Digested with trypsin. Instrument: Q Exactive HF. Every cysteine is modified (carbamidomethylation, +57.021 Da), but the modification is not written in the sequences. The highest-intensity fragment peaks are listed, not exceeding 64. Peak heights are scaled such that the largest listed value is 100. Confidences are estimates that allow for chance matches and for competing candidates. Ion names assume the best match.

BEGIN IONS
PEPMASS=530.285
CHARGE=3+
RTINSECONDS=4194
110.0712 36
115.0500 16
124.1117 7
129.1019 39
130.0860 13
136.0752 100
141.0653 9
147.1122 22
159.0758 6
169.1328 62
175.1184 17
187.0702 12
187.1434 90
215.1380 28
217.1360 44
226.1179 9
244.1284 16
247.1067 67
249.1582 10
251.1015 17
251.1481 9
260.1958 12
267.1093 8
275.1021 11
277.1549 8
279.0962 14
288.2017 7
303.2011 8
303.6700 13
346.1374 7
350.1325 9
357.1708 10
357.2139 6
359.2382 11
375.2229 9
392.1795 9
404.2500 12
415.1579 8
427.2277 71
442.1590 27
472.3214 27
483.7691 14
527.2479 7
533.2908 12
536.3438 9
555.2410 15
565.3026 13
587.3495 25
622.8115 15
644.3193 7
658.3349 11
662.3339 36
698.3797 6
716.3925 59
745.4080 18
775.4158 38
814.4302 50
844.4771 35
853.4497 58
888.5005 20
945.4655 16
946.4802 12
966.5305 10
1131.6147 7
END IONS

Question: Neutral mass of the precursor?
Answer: 1587.833 Da = 3 × (m/z − 1.00728).

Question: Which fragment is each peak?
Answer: 147.1122 y(1) | 303.2011 y(3) | 404.2500 y(4) | 533.2908 y(5) | 662.3339 y(6) | 775.4158 y(7) | 888.5005 y(8) | 1131.6147 y(10) | 115.0500 b(2) | 814.4302 b(8) | 129.1019 y(1)-H2O | 130.0860 y(1)-NH3 | 644.3193 y(6)-H2O | 555.2410 b(6)-H2O

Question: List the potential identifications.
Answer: GGETIDKIIEETGVK
Est. probability: 99%